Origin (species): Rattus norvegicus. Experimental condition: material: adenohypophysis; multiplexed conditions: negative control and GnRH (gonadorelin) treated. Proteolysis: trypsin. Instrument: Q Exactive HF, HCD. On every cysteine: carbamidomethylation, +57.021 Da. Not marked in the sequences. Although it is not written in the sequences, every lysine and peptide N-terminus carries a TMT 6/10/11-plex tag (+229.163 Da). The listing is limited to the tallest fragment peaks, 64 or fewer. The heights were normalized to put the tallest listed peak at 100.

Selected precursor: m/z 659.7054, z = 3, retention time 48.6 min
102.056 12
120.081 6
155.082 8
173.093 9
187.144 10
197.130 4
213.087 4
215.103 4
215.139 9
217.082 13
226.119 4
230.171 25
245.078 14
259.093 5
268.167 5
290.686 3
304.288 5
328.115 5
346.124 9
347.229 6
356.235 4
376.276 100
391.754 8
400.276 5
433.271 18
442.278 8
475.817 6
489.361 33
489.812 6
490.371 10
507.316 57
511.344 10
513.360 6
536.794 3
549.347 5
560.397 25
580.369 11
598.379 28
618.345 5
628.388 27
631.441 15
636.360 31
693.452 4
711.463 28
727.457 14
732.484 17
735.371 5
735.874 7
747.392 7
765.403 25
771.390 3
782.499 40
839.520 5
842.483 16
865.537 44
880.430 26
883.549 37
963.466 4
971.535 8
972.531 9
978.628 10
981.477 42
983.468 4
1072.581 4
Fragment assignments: E immonium 102.056, int. AT-H2O 155.082, int. AT 173.093, int. TI-CO 187.144, int. TI-H2O 197.130, int. TI 215.139, int. TD 217.082, whole tag 230.171, int. DE 245.078, int. EE 259.093, int. TDE-H2O 328.115, int. TDE 346.124, y1 376.276, y2 507.316, b3 511.344, b4-H2O 580.369, b4 598.379, y3-H2O 618.345, y3 636.360, b5-H2O 693.452, b5 711.463, y4-H2O 747.392, y4 765.403, b6 782.499, b7-H2O 865.537, y5 880.430, b7 883.549, y6-H2O 963.466, b8-H2O 978.628, y6 981.477
Putative peptide: PALSLATITDEEMK [99%]
Elemental formula: C81[13C]8H151N17[15N]2O28S
Calculated monoisotopic mass: 1976.0906 Da
Mass error: +1.9 ppm
Explained intensity: 67%
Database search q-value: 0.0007
Protein match: Nuclear mitotic apparatus protein 1 (Numa1, F1LW91)
Observed mass: 1976.094 Da
Order not fixed by the main ion series: P1-L3